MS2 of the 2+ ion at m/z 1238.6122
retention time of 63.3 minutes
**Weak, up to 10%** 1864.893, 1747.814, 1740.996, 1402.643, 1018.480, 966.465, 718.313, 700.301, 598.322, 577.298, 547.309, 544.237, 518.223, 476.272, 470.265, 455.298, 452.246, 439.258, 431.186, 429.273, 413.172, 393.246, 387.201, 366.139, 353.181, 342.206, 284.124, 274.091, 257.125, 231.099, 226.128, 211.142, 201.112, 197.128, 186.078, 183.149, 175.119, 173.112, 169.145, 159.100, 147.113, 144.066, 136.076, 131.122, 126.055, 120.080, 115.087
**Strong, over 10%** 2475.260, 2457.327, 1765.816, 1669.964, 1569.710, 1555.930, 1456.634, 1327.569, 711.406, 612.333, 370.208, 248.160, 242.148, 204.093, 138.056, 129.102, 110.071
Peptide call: LQQLEVPVLEPQACSQYYPDR
Match probability: 0.90
Formula: C110H170N28O35S; Share of listed intensity explained: 40%; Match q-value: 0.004; Protein: Ovochymase-2 (EOD39_0509, A0A444U0Y8); Residues: 575-595; Order taken from the database: L1-Q2, L4-E5, P7-V8, P11-Y18, P19-D20
Labelled peaks: y15 at 1765.816, y11 at 1327.569, b2 at 242.148, b3 at 370.208, b6 at 711.406, y12 at 1456.634, y13 at 1569.710, b5 at 612.333, y1 at 175.119, b3-NH3 at 353.181, y16 at 1864.893, Imm-Y at 136.076, int QLEV at 470.265, y3 at 387.201, y15-H2O at 1747.814, int LEVP at 439.258

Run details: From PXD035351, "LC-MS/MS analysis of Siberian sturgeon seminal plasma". Source organism: Acipenser baerii. Experimental condition: material: seminal plasma; treatment: LH-RH injection. Proteins were subjected to digestion with trypsin. Spectrometer: Orbitrap Exploris 480.